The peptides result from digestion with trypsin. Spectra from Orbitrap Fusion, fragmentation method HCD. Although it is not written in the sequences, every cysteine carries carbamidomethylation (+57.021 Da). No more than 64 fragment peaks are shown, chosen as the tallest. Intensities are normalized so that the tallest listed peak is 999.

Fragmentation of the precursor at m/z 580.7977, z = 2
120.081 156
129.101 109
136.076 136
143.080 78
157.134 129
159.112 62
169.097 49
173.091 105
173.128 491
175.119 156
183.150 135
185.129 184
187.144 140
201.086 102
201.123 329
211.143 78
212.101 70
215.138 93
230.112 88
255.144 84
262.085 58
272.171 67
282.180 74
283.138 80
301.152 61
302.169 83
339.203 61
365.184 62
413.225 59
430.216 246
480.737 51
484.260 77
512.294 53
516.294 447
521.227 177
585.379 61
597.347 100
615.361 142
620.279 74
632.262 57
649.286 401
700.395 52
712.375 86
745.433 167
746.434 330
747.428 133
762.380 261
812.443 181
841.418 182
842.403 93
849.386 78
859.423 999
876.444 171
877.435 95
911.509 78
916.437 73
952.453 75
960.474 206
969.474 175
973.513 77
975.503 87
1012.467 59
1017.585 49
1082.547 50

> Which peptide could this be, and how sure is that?
SLTPLQWCR
Estimated probability: 99%

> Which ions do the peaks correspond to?
173.128 (a2) | 175.119 (y1) | 201.123 (b2) | 302.169 (b3) | 339.203 (int. PLQ) | 430.216 (y6(2+)) | 480.737 (y7(2+)) | 521.227 (y3) | 632.262 (y4-NH3) | 649.286 (y4) | 762.380 (y5) | 842.403 (y6-NH3) | 859.423 (y6) | 960.474 (y7)

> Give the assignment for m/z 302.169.
m/z 302.169 is due to b3, that is, the first 3 residues (SLT), charge 1+.

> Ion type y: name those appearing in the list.
y1, y3, y4, y5, y6 and y7.

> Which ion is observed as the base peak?
The ion observed at m/z 859.423 is y6. It represents the last 6 residues (PLQWCR), charge 1+.